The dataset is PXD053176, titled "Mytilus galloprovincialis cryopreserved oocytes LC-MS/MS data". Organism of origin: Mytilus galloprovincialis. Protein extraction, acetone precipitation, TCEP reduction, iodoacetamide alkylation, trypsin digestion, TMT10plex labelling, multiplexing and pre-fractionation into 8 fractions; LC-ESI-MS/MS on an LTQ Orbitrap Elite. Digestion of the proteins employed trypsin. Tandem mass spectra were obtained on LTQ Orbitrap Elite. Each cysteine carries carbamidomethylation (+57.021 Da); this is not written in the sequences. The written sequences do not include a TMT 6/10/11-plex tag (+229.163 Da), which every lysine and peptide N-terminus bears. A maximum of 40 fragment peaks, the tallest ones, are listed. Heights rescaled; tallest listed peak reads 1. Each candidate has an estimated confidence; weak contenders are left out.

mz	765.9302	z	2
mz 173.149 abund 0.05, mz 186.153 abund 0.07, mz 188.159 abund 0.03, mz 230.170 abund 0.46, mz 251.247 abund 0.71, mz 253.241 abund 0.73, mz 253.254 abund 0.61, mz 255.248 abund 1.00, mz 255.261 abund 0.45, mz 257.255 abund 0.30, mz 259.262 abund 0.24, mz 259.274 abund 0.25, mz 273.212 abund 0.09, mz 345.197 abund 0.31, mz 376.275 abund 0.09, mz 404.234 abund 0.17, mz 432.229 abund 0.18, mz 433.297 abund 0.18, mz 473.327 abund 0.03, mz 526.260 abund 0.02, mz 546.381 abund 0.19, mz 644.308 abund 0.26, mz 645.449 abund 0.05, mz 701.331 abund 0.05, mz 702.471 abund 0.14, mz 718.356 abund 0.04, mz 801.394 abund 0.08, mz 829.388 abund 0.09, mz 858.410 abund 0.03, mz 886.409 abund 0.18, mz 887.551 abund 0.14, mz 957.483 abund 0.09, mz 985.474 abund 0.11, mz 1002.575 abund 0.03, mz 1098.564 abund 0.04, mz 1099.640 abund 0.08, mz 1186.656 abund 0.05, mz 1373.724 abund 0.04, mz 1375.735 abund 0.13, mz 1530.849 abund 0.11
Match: DSPDGQGVLGK
How sure: firm
Other contenders: nothing close
Mods: only the fixed ones | Theoretical neutral mass: 1529.8455 Da | Matched intensity: 38% | Cleavages seen: 10 of 10 | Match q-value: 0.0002 | Protein match: Adenylate kinase (MGAL_10B014075, A0A8B6GKD6) | Position in protein: 232-242 | Organism: Mytilus galloprovincialis
Labelled peaks: 230.170 (whole tag), 345.197 (b1), 376.275 (y1), 404.234 (a2), 432.229 (b2), 433.297 (y2), 546.381 (y3), 644.308 (b4), 645.449 (y4), 701.331 (b5), 702.471 (y5), 801.394 (a6), 829.388 (b6), 858.410 (a7), 886.409 (b7), 887.551 (y7), 957.483 (a8), 985.474 (b8), 1002.575 (y8), 1098.564 (b9), 1186.656 (y10), 1530.849 (parent)